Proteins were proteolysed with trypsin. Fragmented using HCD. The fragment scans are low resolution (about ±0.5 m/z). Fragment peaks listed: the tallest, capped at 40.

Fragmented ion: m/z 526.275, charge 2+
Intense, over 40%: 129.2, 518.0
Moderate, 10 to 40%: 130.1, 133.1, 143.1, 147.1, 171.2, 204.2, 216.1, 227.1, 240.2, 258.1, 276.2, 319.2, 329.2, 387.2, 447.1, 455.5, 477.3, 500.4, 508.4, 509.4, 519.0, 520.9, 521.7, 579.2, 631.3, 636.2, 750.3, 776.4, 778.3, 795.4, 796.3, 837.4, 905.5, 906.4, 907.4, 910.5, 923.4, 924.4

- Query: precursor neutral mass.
  Mass (neutral) 1050.535 Da, computed as (m/z − 1.00728) × 2.

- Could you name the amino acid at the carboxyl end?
  Lysine (K)

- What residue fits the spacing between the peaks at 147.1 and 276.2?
  Observed difference: 129.1. Matching residue: glutamate (E). Residue mass: 129.0.

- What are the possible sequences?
  KQNYLEEK - 0.99

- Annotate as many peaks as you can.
  y1 147.1; y2 276.2; y6 795.4; y7 923.4; b6 776.4; b7 905.5; y1-H2O 129.2; y2-H2O 258.1; y6-NH3 778.3; y7-NH3 906.4; b2-NH3 240.2; y6 M+1 796.3; y7-NH3 M+1 907.4

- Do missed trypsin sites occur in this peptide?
  Total missed: 1 (after K1).

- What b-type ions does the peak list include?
  b6 and b7.

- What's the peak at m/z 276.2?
  The ion y2 gives the peak at m/z 276.2; it corresponds to the last 2 residues (EK), charge 1+.

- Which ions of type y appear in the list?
  y1, y2, y6 and y7.